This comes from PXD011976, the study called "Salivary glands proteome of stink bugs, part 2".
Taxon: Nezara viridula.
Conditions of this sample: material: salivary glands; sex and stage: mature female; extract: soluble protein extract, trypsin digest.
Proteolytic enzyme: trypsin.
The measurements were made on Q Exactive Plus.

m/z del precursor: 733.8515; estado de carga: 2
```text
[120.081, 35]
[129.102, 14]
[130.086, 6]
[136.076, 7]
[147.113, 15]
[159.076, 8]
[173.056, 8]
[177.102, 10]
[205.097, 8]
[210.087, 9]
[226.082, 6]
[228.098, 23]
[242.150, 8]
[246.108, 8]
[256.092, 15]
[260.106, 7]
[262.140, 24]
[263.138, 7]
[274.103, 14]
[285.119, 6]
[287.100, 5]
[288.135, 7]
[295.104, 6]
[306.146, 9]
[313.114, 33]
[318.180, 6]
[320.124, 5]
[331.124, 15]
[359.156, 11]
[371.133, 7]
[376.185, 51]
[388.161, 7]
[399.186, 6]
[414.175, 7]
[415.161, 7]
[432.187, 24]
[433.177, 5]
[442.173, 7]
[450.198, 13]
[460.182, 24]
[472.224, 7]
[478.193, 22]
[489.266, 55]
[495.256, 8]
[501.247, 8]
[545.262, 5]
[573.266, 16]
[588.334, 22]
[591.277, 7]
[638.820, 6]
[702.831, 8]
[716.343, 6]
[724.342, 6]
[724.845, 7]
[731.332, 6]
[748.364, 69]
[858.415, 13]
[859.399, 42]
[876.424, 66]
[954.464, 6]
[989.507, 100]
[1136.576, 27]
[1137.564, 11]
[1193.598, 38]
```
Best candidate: DGTGFLQC[Carbamidomethyl]VLNDK
Match confidence: 0.99
Chemical formula: C62H99N17O22S
Calculated monoisotopic mass: 1465.6871 Da
Bonds covered: 11 of 12
Source protein: Asparagine--tRNA ligase, cytoplasmic (NEZAVI_LOCUS14641, A0A9P0HSB9)
Protein positions: 159-171
Species: Nezara viridula
Peak labels:
```text
[120.081, 35] = imm(F)
[129.102, 14] = y1-H2O
[130.086, 6] = y1-NH3
[136.076, 7] = ?
[147.113, 15] = y1
[159.076, 8] = int GT
[173.056, 8] = b2
[177.102, 10] = int GF-CO
[205.097, 8] = int GF
[210.087, 9] = ?
[226.082, 6] = ?
[228.098, 23] = ?
[242.150, 8] = int LQ
[246.108, 8] = a3
[256.092, 15] = b3-H2O
[260.106, 7] = int C[Carbamidomethyl]V
[262.140, 24] = y2
[263.138, 7] = ?
[274.103, 14] = b3
[285.119, 6] = ?
[287.100, 5] = ?
[288.135, 7] = int TGF-H2O
[295.104, 6] = ?
[306.146, 9] = int TGF
[313.114, 33] = b4-H2O
[318.180, 6] = int GFL
[320.124, 5] = ?
[331.124, 15] = b4
[359.156, 11] = y3-NH3
[371.133, 7] = ?
[376.185, 51] = y3
[388.161, 7] = ?
[399.186, 6] = ?
[414.175, 7] = ?
[415.161, 7] = ?
[432.187, 24] = ?
[433.177, 5] = ?
[442.173, 7] = ?
[450.198, 13] = a5
[460.182, 24] = b5-H2O
[472.224, 7] = ?
[478.193, 22] = b5
[489.266, 55] = y4
[495.256, 8] = y8++
[501.247, 8] = int LQC[Carbamidomethyl]V
[545.262, 5] = ?
[573.266, 16] = b6-H2O
[588.334, 22] = y5
[591.277, 7] = b6
[638.820, 6] = y11-H2O++
[702.831, 8] = ?
[716.343, 6] = ?
[724.342, 6] = ?
[724.845, 7] = prec-H2O++
[731.332, 6] = y6-NH3
[748.364, 69] = y6
[858.415, 13] = y7-H2O
[859.399, 42] = y7-NH3
[876.424, 66] = y7
[954.464, 6] = ?
[989.507, 100] = y8
[1136.576, 27] = y9
[1137.564, 11] = ?
[1193.598, 38] = y10
```